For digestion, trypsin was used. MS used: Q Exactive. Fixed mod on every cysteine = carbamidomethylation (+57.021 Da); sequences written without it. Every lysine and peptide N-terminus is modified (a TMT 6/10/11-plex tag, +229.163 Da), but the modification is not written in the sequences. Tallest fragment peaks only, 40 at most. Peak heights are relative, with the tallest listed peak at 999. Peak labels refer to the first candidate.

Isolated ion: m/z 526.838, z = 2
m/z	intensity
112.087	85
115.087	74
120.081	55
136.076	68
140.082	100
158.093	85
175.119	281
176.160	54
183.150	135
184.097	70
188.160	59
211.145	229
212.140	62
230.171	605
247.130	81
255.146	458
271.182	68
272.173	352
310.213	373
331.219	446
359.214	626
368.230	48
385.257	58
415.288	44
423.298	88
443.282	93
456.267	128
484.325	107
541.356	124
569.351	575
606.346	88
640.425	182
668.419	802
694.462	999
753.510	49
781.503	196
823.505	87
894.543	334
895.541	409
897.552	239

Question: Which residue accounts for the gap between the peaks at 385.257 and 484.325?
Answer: Between the peaks lies a gap of 99.068, matching valine (V), for which the residue mass is 99.068.

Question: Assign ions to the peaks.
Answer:
| m/z | ion |
|---|---|
| 175.119 | y1 |
| 272.173 | y2 |
| 385.257 | y3 |
| 484.325 | y4 |
| 694.462 | y6 |
| 359.214 | b1 |
| 456.267 | b2 |
| 569.351 | b3 |
| 668.419 | b4 |
| 781.503 | b5 |
| 158.093 | y1-NH3 |
| 255.146 | y2-NH3 |
| 368.230 | y3-NH3 |
| 331.219 | a1 |
| 541.356 | a3 |
| 640.425 | a4 |
| 753.510 | a5 |
| 183.150 | int. PI-CO |
| 211.145 | int. PI |
| 310.213 | int. PIV |
| 423.298 | int. PIVI |
| 112.087 | imm(R-NH3) |
| 230.171 | tag ion |

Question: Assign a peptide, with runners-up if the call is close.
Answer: EPIVIPR
Confidence in the match: very high, 99%

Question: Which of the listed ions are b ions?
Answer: b1, b2, b3, b4 and b5.